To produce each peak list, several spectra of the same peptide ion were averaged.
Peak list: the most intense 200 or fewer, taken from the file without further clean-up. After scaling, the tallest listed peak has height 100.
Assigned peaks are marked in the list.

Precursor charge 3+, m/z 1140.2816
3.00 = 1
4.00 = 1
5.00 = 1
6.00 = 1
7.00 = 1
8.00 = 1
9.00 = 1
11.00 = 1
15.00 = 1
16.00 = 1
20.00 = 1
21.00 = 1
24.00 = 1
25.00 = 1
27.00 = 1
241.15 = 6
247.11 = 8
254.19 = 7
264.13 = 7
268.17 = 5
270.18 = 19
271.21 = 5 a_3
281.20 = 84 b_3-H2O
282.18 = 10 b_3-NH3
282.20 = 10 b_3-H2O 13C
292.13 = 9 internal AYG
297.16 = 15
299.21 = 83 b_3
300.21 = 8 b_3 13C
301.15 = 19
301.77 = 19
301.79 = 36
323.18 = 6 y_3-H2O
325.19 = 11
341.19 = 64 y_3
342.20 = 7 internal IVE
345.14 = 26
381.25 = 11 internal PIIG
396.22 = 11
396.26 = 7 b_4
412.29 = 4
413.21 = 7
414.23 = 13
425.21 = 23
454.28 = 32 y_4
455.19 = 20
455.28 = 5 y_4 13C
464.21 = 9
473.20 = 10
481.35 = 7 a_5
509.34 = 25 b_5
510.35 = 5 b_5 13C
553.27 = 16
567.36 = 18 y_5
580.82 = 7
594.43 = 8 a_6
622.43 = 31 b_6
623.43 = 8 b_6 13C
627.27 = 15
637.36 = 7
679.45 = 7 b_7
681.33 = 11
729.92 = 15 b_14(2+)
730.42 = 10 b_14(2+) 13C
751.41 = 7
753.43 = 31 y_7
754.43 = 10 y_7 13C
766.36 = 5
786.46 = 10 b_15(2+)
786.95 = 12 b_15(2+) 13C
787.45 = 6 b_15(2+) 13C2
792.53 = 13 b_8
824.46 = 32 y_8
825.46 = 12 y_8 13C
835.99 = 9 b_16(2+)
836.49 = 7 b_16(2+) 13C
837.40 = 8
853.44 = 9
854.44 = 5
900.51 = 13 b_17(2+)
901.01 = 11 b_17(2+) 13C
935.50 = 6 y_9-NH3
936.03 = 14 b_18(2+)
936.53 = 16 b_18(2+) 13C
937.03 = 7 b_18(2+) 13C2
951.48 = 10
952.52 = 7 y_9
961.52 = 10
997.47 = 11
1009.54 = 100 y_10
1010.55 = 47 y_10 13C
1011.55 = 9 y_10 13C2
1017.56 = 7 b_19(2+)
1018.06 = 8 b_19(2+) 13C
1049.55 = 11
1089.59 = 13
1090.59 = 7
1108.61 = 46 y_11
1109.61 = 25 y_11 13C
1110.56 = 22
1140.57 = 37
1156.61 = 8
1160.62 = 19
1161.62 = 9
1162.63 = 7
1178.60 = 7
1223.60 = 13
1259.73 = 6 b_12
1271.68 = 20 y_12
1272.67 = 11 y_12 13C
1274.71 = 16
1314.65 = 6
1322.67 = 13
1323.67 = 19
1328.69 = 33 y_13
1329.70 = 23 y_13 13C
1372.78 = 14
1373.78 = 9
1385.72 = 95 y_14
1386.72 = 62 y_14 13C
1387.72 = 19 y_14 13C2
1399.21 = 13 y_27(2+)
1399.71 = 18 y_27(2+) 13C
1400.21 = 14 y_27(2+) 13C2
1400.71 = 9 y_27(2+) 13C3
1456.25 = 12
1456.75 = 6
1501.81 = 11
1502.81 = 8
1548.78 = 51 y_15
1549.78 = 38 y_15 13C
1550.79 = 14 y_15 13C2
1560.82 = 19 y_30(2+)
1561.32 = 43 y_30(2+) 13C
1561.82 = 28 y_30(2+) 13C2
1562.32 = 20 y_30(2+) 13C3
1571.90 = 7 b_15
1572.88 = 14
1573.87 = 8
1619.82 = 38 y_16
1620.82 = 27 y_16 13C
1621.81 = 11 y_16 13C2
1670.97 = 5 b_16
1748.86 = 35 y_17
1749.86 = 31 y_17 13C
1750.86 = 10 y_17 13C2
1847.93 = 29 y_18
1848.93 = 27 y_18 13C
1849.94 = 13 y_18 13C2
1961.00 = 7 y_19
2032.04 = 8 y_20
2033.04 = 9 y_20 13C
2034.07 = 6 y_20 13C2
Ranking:
1. GKLPIIGIC[+57.0215]LGHQAIVEAYGGYVGQAGEILHGK [very high, 99%]
Chemical formula: C155H248N42O43S | Explained intensity: 71% | Cleavages seen: 24 of 32 | Protein match: Bifunctional protein TrpGD (trpGD, P00904) | Residues: 76-108 | Stretches of unproven order: G1-L3, C9-H12, G27-E28, H31-K33

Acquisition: The specimen is from Escherichia coli. Fragmentation was carried out by HCD.